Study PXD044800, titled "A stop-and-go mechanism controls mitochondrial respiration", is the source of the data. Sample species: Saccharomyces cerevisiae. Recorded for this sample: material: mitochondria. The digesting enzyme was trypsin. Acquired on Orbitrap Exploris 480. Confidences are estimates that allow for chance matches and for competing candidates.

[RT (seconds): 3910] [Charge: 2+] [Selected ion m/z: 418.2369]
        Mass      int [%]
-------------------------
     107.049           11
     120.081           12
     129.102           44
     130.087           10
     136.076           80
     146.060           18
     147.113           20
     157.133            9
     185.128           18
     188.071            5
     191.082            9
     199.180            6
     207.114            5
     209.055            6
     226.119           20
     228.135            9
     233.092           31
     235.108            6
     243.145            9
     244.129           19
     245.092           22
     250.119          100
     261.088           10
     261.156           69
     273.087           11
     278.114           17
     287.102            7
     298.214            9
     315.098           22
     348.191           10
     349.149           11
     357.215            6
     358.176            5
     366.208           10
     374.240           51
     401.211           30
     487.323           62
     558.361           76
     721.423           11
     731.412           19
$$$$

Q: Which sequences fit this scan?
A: NYALLNK
Match confidence: high, 99%

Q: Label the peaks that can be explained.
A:
m/z 129.102: y1-H2O
m/z 130.087: y1-NH3
m/z 136.076: imm Y
m/z 147.113: y1
m/z 157.133: int. AL-CO
m/z 185.128: int. AL
m/z 207.114: int. YA-CO
m/z 228.135: int. LN
m/z 235.108: int. YA
m/z 243.145: y2-H2O
m/z 244.129: y2-NH3
m/z 250.119: a2
m/z 261.088: b2-NH3
m/z 261.156: y2
m/z 278.114: b2
m/z 298.214: int. ALL
m/z 348.191: int. YAL
m/z 349.149: b3
m/z 357.215: y3-NH3
m/z 374.240: y3
m/z 487.323: y4
m/z 558.361: y5
m/z 721.423: y6

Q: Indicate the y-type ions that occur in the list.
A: y1, y2, y3, y4, y5 and y6.

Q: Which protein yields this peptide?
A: Small ribosomal subunit protein uS2m (MRP4, P32902), residues 99 to 105.

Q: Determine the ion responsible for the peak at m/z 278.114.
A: m/z 278.114 is identified as b2, representing the first 2 residues (NY), charge 1+.

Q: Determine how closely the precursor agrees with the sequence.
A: Theoretical m/z 418.2373; mass error -0.8 ppm.